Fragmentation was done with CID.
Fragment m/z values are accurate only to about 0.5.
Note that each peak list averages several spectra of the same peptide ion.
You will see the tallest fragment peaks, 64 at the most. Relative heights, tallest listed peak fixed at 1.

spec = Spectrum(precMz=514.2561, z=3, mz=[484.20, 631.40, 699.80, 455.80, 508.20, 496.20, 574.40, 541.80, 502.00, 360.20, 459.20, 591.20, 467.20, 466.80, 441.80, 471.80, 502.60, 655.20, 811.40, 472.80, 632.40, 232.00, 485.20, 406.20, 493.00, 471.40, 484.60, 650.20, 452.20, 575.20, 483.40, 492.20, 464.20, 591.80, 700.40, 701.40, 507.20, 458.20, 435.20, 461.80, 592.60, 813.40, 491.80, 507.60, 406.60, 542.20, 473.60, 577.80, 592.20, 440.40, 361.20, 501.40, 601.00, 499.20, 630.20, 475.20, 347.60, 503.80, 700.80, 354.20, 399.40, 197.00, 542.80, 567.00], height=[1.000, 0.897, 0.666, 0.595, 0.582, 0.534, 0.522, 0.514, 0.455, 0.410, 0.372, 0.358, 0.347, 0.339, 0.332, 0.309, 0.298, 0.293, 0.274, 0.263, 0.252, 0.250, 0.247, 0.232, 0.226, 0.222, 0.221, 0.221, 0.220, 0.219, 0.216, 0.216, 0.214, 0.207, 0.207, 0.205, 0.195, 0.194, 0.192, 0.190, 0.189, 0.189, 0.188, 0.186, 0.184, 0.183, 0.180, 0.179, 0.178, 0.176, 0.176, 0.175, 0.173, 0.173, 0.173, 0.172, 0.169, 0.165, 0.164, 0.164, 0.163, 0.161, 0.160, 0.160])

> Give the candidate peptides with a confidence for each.
AAVVHGEM[+15.9949]VGDVQGR
Chance of being right: 99%
Lower-ranked matches: none close

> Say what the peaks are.
232.00 y(2) | 360.20 y(3) | 406.20 b(8) 2+ | 455.80 b(9) 2+ | 459.20 y(4) | 467.20 y(13) 3+ | 484.20 b(10) 2+ | 541.80 b(11) 2+ | 574.40 y(5) | 591.20 b(12) 2+ | 601.00 y(11) 2+ | 631.40 y(6) | 632.40 y(6) isotope | 699.80 y(13) 2+ | 811.40 b(8)

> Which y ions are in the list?
y2, y3, y4, y5, y6, y11 and y13.

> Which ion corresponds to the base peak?
m/z 484.20 corresponds to b(10) 2+, i.e. the first 10 residues (AAVVHGEMVG), charge 2+.

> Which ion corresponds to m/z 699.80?
m/z 699.80 is assigned as y(13) 2+, that is, the last 13 residues (VVHGEMVGDVQGR), charge 2+.